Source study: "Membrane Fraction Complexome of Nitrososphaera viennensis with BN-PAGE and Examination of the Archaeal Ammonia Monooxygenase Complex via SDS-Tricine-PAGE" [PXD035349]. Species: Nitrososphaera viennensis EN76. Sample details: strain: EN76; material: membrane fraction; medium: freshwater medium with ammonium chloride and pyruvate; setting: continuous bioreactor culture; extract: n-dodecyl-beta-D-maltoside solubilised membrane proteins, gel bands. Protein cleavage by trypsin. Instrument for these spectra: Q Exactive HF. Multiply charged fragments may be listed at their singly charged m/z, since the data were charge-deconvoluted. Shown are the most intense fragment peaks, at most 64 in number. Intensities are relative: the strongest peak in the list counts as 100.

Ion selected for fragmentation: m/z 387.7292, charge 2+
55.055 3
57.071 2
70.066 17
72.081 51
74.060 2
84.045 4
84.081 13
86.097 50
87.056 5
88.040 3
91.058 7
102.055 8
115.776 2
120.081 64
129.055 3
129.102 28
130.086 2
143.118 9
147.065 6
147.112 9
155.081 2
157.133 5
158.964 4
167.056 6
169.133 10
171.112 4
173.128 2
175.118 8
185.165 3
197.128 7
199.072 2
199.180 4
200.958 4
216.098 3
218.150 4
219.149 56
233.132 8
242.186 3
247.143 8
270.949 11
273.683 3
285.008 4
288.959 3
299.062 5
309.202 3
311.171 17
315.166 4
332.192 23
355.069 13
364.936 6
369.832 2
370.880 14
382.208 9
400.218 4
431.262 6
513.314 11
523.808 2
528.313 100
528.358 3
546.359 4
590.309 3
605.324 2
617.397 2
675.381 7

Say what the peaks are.
147.11 -> y1 +K; 218.15 -> y2 +A; 332.19 -> y3 +N; 431.26 -> y4 +V; 528.31 -> y5 +P; 675.38 -> y6 +F; 247.14 -> b2 +VF; 129.10 -> y1-H2O; 130.09 -> y1-NH3; 315.17 -> y3-NH3; 219.15 -> a2; 169.13 -> int(PV-CO); 197.13 -> int(PV); 311.17 -> int(PVN); 382.21 -> int(PVNA); 70.07 -> Imm-P; 72.08 -> Imm-V; 84.08 -> Imm-K-NH3; 87.06 -> Imm-N; 120.08 -> Imm-F

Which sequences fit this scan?
VFPVNAK (confidence 0.99)

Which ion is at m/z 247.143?
The peak at m/z 247.143 comes from b2, that is, the first 2 residues (VF), charge 1+.

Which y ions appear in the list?
y1, y2, y3, y4, y5 and y6.